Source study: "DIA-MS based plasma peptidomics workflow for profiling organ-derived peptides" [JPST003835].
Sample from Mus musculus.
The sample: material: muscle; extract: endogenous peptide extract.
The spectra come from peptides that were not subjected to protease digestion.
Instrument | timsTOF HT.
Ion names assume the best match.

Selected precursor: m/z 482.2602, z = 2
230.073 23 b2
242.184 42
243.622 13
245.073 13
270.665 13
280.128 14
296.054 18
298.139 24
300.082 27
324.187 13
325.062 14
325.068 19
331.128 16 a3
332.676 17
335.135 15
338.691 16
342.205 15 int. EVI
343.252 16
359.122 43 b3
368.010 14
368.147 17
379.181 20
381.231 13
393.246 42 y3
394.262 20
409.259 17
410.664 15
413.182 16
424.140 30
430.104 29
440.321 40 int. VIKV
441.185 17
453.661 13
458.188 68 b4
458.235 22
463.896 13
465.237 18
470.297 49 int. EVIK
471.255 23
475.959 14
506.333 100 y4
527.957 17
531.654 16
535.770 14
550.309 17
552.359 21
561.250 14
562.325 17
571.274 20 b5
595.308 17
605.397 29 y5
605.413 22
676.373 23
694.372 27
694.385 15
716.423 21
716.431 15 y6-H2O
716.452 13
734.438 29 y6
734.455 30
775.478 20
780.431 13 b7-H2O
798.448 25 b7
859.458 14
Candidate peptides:
1. NDEVIKVF 99%
Elemental formula: C44H70N10O14
Bonds covered: 5 of 7
Protein: Cofilin-2 (Cfl2, P45591)